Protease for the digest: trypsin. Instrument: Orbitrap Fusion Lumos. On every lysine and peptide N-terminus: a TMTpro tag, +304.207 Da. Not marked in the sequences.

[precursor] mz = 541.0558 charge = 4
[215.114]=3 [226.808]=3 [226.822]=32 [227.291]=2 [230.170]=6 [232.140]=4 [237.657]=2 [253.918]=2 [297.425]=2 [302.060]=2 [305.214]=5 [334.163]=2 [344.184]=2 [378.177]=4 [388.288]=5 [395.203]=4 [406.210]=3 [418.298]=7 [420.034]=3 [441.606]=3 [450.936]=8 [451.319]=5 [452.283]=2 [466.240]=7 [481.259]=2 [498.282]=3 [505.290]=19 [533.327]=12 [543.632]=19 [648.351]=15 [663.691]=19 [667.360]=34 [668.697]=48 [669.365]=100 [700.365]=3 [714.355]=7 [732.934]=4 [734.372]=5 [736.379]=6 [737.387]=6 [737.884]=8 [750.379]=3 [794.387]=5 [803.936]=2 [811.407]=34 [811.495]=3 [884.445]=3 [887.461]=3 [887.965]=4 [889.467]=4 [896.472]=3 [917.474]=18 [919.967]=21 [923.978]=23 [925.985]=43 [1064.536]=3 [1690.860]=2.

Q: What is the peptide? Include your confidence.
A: LDDKNRPTFAYGR
Posterior probability: 99%

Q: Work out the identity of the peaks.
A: y(2)-17 (215.114); y(2) (232.140); tag ion (305.214); y(3)-17 (378.177); y(3) (395.203); y(7)^2 (406.210); b(1) (418.298); b(6)^3 (450.936); y(4) (466.240); y(10)^3 (505.290); b(2) (533.327); y(11)^3 (543.632); b(3) (648.351); y(6) (714.355); y(7)-17 (794.387); y(7) (811.407); y(9)-17 (1064.536)

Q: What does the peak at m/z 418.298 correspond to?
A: Peak at m/z 418.298, assigned b(1): the first residue (L), charge 1+.